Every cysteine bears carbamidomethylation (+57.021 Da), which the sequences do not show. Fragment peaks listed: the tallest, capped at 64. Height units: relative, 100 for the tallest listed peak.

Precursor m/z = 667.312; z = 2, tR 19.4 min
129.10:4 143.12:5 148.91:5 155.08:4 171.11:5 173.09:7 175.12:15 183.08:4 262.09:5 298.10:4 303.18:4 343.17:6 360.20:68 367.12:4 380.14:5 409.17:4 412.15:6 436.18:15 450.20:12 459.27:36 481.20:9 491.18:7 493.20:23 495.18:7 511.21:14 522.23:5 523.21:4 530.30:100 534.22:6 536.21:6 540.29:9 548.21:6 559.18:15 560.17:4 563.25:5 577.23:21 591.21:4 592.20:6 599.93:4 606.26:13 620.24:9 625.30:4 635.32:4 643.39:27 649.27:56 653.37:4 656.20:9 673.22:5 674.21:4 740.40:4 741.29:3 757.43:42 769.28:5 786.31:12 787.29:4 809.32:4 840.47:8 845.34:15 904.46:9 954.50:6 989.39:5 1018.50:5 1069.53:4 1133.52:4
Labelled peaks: y1 = 175.12, y2 = 303.18, y3 = 360.20, y4 = 459.27, y5 = 530.30, y6 = 643.39, y7 = 757.43, y8 = 904.46, y9 = 1018.50, y3-NH3 = 343.17, y7-NH3 = 740.40, y8-CH4SO = 840.47, y10-CH4SO = 1069.53, b2-H2O = 183.08, b3-H2O = 298.10, b4-H2O = 412.15, b5-H2O = 559.18, b5-NH3 = 560.17, b6-H2O = 673.22, b6-NH3 = 674.21, b7-H2O = 786.31, b7-NH3 = 787.29, a2 = 173.09, internal AV-CO = 143.12, internal AV = 171.11, internal NM(ox) = 262.09
Match: EADNM(ox)NIAVGQR
Certainty: 0.99
PTMs: oxidation on M5; Intensity explained: 55%; Backbone bonds with an ion: 9 of 11; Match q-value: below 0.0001; Species: Pisum sativum; Measured neutral mass: 1332.609 Da; Stretches of unproven order: E1-D3

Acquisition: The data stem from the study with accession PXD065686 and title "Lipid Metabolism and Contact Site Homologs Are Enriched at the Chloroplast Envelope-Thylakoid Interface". This one is from Lathyrus oleraceus. Experimental condition: material: chloroplast membrane fraction; extract: sucrose gradient membrane fraction, in-gel tryptic digest. The protein sample was treated with trypsin for digestion. Recorded on Orbitrap Eclipse.